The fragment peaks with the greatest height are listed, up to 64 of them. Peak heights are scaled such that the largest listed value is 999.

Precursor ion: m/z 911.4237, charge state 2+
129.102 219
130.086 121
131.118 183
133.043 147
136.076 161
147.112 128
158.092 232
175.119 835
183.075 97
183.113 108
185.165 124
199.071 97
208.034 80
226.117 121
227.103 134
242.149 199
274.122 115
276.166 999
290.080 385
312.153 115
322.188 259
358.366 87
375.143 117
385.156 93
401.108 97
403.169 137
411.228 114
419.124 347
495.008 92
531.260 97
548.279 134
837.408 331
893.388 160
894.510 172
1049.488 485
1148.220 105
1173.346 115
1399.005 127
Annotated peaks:
* 175.119 = y1 +R
* 322.188 = y2 +F
* 548.279 = y4 +PE
* 837.408 = y7 +TTS
* 1049.488 = y9 +PD
* 274.122 = b2 +IC(+57.02)
* 158.092 = y1-NH3
* 531.260 = y4-NH3
* 385.156 = b3-H2O
* 419.124 = int C(+57.02)EE
* 133.043 = immonium C(cam)
Call: IC(+57.02)EELQPDTTSPEFR
Match confidence: very strong, 99%
Close rivals: n/a
PTMs: carbamidomethylation on C2
Calculated monoisotopic mass: 1820.8251 Da
Error: +4.3 ppm
Backbone bonds with an ion: 6 of 14
Observed mass: 1820.833 Da

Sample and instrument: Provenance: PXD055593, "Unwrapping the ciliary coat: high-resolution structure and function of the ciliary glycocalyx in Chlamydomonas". The analysed material came from Chlamydomonas reinhardtii. Recorded for this sample: strain: M32; genotype: wild type; material: isolated cilia. Proteins were digested with trypsin. Acquisition: HCD on Q Exactive HF.